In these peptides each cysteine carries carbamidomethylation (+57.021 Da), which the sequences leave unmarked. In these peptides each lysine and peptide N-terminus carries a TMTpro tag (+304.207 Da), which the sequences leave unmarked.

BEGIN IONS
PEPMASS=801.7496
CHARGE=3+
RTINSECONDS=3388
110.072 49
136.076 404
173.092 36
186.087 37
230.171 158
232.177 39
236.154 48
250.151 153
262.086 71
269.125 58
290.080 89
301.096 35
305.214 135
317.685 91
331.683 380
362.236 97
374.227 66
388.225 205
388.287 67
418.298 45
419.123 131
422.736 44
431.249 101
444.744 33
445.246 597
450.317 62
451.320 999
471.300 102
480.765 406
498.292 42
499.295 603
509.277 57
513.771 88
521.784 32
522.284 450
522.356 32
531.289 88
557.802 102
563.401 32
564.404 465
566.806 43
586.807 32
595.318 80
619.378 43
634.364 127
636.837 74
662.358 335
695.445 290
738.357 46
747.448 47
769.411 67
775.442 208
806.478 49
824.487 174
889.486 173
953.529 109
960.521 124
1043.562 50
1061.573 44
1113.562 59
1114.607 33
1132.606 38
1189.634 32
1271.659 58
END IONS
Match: GHYLNATAGTCEEMIK, 50% / GHYLNATAGTCEEMLK, 50%
Precursor neutral mass: 2402.227 Da
Fragment ions for the first candidate: 110.072 is imm H | 136.076 is imm Y | 173.092 is int AT | 186.087 is int NA | 250.151 is b2(2+) | 262.086 is int TC | 290.080 is int CE | 305.214 is whole tag | 331.683 is b3(2+) | 362.236 is b1 | 388.225 is b4(2+) | 419.123 is int CEE | 445.246 is b5(2+) | 451.320 is y1 | 471.300 is a2 | 480.765 is b6(2+) | 499.295 is b2 | 522.284 is b7-H2O(2+) | 531.289 is b7(2+) | 557.802 is b8-H2O(2+) | 564.404 is y2 | 566.806 is b8(2+) | 586.807 is b9-NH3(2+) | 595.318 is b9(2+) | 634.364 is a3 | 636.837 is b10-H2O(2+) | 662.358 is b3 | 695.445 is y3 | 747.448 is a4 | 775.442 is b4 | 806.478 is y4-H2O | 824.487 is y4 | 889.486 is b5 | 953.529 is y5 | 960.521 is b6 | 1043.562 is b7-H2O | 1061.573 is b7 | 1113.562 is y6 | 1114.607 is b8-H2O | 1132.606 is b8 | 1189.634 is b9

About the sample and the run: Sample organism: Arabidopsis thaliana. The sample: material: seedlings; medium: MS solid medium. Proteins were subjected to digestion with trypsin. How were the spectra acquired? On Q Exactive HF, using HCD.